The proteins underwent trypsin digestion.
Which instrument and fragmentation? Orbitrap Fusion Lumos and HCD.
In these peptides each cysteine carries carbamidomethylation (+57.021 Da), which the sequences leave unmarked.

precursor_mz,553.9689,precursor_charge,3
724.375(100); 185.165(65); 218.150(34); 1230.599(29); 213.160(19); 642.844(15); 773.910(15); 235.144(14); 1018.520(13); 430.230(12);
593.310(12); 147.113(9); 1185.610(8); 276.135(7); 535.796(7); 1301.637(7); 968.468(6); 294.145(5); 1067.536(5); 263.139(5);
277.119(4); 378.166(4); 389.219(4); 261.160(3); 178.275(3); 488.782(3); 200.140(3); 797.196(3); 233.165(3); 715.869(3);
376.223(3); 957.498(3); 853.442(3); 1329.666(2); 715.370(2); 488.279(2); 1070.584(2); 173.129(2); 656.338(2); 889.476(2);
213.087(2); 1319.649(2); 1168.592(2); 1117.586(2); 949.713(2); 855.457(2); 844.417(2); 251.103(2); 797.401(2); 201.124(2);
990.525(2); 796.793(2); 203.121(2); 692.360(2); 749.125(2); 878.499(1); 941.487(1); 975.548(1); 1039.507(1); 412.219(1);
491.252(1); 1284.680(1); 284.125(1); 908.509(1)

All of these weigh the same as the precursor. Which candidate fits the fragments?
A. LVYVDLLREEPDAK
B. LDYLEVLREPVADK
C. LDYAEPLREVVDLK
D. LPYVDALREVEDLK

Choice A (LVYVDLLREEPDAK). b and y ions that find a matching peak: 15 for A, 2 for B, 2 for C and 2 for D.

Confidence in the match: 99%
Peak assignments: 724.375 = y(12) 2+, 185.165 = a(2), 218.150 = y(2), 213.160 = b(2), 642.844 = y(11) 2+, 773.910 = y(13) 2+, 235.144 = internal VY-CO, 430.230 = y(4), 593.310 = y(10) 2+, 147.113 = y(1), 1185.610 = y(10), 535.796 = y(9) 2+, 263.139 = internal VY, 378.166 = internal YVD, 200.140 = y(2)-H2O, 715.869 = y(12)-NH3 2+, 376.223 = b(3), 957.498 = y(8), 715.370 = y(12)-H2O 2+, 1070.584 = y(9), 213.087 = internal PD, 1168.592 = y(10)-NH3, 844.417 = y(7), 201.124 = y(2)-NH3, 412.219 = y(4)-H2O, 491.252 = internal YVDL, 1284.680 = y(11), 284.125 = internal PDA